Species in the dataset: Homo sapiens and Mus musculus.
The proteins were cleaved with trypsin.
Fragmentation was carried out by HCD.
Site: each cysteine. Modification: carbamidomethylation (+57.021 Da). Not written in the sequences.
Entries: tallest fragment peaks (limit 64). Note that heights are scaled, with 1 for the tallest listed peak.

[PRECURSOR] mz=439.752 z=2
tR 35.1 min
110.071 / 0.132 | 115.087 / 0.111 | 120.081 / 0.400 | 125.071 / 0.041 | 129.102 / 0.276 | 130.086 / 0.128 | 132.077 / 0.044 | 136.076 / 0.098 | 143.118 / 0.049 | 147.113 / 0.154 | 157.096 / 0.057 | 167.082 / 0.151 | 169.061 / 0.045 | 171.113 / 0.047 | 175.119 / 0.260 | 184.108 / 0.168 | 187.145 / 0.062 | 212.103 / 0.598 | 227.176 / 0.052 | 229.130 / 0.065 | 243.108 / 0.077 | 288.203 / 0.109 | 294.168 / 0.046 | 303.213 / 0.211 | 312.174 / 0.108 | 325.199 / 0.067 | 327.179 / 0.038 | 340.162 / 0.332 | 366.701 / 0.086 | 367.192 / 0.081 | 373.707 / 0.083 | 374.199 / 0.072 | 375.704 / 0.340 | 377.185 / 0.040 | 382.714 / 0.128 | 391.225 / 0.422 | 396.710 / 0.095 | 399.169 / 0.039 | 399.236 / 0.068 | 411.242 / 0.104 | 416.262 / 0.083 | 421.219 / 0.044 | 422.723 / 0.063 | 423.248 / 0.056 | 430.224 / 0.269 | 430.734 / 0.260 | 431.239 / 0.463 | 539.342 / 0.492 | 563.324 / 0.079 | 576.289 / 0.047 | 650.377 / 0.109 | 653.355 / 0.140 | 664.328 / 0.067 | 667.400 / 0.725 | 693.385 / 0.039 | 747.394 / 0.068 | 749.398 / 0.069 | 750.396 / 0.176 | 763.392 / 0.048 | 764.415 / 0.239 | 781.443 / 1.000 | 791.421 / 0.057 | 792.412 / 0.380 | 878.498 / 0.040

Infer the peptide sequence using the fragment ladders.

Taking the precursor at m/z 439.752 with its charge of 2+, we get a neutral mass of 877.489 Da.

Series: y; read from: C-terminus; start: water plus a proton (19.018):
y1 147.113: +128.095 = K
y2 303.213: +156.100 = R
y4 539.342: +236.129 = possibly H + V
y5 667.400: +128.058 = Q
y6 781.443: +114.043 = N
Intact peptide (MH+) less the final y ion: 97.05 = P

b ladder, read from the N-terminal end, beginning with a proton (1.007):
b2 212.103: +211.096 = possibly N + P
b3 340.162: +128.059 = Q
b5 576.289: +236.127 = possibly H + V
Interval from the last b ion to the full peptide (MH+ less H2O): 284.20 = possibly K + R

What the steps support is PNQ{236.127}RK; they leave the rest open.

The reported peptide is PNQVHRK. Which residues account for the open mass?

- VH: calculated 236.127, observed 236.127
Peptide mass: 877.488 Da (calculated).

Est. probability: 95%
Interpreted peaks: 110.071 = imm. H, 129.102 = y1-H2O, 130.086 = y1-NH3, 147.113 = y1, 184.108 = a2, 212.103 = b2, 243.108 = int(NQ), 294.168 = int(HR), 303.213 = y2, 340.162 = b3, 366.701 = b6 2+, 382.714 = y6-NH3 2+, 391.225 = y6 2+, 421.219 = b4-H2O, 423.248 = y3-NH3, 431.239 = parent-NH3 2+, 539.342 = y4, 576.289 = b5, 650.377 = y5-NH3, 667.400 = y5, 764.415 = y6-NH3, 781.443 = y6, 878.498 = parent